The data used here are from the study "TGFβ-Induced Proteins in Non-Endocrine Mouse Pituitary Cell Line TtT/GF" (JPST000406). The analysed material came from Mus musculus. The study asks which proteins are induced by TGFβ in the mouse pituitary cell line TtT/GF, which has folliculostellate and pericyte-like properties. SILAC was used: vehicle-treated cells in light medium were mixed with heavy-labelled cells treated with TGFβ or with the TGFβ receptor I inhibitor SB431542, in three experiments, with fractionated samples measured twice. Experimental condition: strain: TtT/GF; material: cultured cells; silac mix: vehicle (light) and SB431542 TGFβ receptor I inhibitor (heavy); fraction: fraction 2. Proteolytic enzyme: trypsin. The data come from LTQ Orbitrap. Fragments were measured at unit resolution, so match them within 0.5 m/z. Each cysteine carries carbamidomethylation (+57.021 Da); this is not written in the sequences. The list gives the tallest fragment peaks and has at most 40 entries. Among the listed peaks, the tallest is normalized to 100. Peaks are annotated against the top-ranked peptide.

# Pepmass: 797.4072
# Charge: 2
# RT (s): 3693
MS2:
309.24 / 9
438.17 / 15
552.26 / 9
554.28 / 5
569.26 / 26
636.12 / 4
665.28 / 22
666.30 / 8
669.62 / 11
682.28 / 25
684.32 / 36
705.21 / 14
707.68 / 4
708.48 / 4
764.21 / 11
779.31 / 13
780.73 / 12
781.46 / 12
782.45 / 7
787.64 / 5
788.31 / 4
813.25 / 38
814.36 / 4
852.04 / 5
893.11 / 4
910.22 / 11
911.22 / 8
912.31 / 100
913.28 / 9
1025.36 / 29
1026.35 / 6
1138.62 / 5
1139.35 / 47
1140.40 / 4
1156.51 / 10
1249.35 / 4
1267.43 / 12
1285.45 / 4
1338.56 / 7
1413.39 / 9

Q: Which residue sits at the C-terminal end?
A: Arginine, R.

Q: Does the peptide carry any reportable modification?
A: Yes. Modification list: a heavy SILAC label on R14.

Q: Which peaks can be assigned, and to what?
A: 309.24 is y2 or b4-H2O, 438.17 is y3 or b5-NH3, 552.26 is b6-NH3, 569.26 is b6 or y4, 665.28 is b7-NH3, 666.30 is b7-NH3 13C, 669.62 is y11(2+), 682.28 is b7, 684.32 is y5, 705.21 is y12(2+), 764.21 is b8-NH3, 781.46 is b8, 782.45 is b8 13C, 788.31 is p-H2O(2+), 813.25 is y6, 814.36 is y6 13C, 910.22 is b9, 911.22 is b9 13C, 912.31 is y7, 913.28 is y7 13C, 1025.36 is y8 or b10, 1138.62 is b11-H2O, 1139.35 is y9, 1140.40 is y9 13C, 1156.51 is b11, 1249.35 is y10-H2O, 1267.43 is y10, 1285.45 is b12, 1338.56 is y11, 1413.39 is b13

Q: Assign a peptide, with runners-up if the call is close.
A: ALAAQNIVEDMEQR(+6.02) (0.99)